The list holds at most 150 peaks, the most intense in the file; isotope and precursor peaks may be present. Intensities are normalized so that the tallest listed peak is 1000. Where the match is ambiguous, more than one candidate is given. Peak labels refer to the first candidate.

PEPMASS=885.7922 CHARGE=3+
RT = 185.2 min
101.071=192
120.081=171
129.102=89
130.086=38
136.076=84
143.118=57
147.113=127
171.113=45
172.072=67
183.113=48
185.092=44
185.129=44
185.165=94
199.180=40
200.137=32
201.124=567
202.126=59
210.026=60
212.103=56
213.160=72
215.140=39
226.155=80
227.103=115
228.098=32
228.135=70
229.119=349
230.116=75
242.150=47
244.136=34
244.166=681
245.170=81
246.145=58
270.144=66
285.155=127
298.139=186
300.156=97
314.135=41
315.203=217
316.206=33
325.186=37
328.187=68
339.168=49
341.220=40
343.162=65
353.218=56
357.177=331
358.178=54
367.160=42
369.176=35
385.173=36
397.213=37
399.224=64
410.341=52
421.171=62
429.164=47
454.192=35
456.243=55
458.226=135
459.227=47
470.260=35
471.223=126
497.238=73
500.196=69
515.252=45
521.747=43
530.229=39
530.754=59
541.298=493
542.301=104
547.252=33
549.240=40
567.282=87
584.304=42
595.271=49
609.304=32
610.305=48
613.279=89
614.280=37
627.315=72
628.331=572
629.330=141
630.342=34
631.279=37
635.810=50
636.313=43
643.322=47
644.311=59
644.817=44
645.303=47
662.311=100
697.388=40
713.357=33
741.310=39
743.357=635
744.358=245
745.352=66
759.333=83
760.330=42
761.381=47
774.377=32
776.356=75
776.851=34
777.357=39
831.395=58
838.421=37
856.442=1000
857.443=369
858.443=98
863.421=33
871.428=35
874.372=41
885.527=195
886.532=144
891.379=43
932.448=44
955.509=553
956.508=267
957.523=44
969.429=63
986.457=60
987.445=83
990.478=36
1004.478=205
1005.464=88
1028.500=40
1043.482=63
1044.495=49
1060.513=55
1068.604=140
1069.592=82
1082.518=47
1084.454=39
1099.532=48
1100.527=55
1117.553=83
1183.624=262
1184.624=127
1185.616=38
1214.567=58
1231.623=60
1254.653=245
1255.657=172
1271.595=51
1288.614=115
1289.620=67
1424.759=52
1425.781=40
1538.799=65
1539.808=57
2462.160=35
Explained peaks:
ion	m/z
y1+ +K	147.113
y2+ +P	244.166
y3+ +A	315.203
y5+ +PE	541.298
y6+ +S	628.331
y7+ +D	743.357
y8+ +I	856.442
y9+ +V	955.509
y10+ +L	1068.604
y11+ +D	1183.624
y12+ +A	1254.653
y14+ +GL	1424.759
y15+ +N	1538.799
b2+ +DI	229.119
b3+ +Q	357.177
b4+ +T	458.226
b5+ +G	515.252
b6+ +F	662.311
b8+ +DN	891.379
b9+ +L	1004.478
b10+ +L	1117.553
b12+ +NG	1288.614
y1-H2O+	129.102
y1-NH3+	130.086
y2-H2O+	226.155
y8-H2O+	838.421
b3-H2O+	339.168
b5-H2O+	497.238
b6-H2O+	644.311
b7-H2O+	759.333
b9-H2O+	986.457
b9-NH3+	987.445
b10-H2O+	1099.532
b10-NH3+	1100.527
b11-NH3+	1214.567
b12-NH3+	1271.595
a2+	201.124
int(GL-CO)	143.118
int(GL)	171.113
int(NG)	172.072
int(SP)	185.092
int(LA)	185.129
int(LV-CO)	185.165
int(QT-H2O)	212.103
int(LV)	213.160
int(PE)	227.103
int(NL)	228.135
int(QT)	230.116
int(IQ)	242.150
int(LNG)	285.155
int(PEA)	298.139
int(LAD)	300.156
int(SPE)	314.135
int(DLV)	328.187
int(NLL)	341.220
int(DNL)	343.162
int(SPEA)	385.173
int(ADLV)	399.224
int(TGFD)	421.171
int(DSPE)	429.164
int(DNLL)	456.243
Imm-Q	101.071
Imm-F	120.081
a2+ M+1	202.126
y2+ M+1	245.170
y3+ M+1	316.206
b3+ M+1	358.178
b4+ M+1	459.227
y5+ M+1	542.301
y6+ M+1	629.330
y7+ M+1	744.358
b7-H2O+ M+1	760.330
y8+ M+1	857.443
y8+ M+2	858.443
y9+ M+1	956.508
y11+ M+1	1184.624
y12+ M+1	1255.657
b12+ M+1	1289.620
y15+ M+1	1539.808
Assignment: DIQTGFDNLLNGLADLVIDSPEAPK
Confidence: confident
Modified residues: none
Monoisotopic mass: 2654.3439 Da
Matched intensity: 76%
From protein: Programmed cell death protein 4 (DPMN_027313, A0A9D4LV15)
Residues: 122-146
Precursor neutral mass: 2654.355 Da
Order not fixed by the main ion series: D1-I2, D7-N8, P21-E22

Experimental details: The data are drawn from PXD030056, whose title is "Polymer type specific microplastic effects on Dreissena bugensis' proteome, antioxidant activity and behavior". Sample origin: Dreissena rostriformis bugensis. Digestive gland lysed in urea/thiourea/CHAPS buffer, sonicated, reduced, alkylated and trypsin-digested in solution; nano-LC on PepMap C18 (50 cm) with 170 min gradient; Q Exactive HF-X data-dependent acquisition, top 15. Experimental condition: material: digestive gland. The protease here was trypsin. Mass spectrometer: Q Exactive HF-X.